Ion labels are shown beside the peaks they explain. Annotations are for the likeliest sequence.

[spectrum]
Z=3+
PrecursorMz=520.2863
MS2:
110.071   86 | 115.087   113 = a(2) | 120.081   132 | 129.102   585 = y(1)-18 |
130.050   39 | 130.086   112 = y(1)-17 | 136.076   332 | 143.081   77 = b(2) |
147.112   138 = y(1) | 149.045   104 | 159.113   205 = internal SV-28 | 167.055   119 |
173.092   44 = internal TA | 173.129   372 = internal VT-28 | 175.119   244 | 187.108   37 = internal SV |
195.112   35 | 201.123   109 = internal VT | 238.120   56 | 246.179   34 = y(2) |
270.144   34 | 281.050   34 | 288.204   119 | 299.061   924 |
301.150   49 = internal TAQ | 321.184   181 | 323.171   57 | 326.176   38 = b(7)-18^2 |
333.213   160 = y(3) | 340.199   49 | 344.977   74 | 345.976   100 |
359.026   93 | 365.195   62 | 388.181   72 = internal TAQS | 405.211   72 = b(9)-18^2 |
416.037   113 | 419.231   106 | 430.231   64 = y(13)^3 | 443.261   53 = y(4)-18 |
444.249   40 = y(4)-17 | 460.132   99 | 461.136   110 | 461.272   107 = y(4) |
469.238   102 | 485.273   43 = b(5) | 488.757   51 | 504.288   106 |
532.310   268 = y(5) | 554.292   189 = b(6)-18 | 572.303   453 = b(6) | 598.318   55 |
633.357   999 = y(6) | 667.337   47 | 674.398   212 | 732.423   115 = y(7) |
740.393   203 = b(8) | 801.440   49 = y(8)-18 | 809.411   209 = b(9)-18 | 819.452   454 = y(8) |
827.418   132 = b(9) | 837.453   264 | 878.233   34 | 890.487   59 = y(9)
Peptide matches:
#1 AAKVDSPASVTAQSVK: 99%
Modifications: none; Theoretical neutral mass: 1557.8362 Da; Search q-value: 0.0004; Residues whose order the peaks leave open: V4-D5

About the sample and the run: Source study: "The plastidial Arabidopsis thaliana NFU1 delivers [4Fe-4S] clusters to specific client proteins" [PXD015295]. Source species: Arabidopsis thaliana. Experimental condition: material: seedlings; time: 14 days; extract: anti-GFP co-immunoprecipitate. Proteolysis: trypsin. Instrument of acquisition: Q Exactive. The software merged each recognised isotope cluster into one peak at charge 1.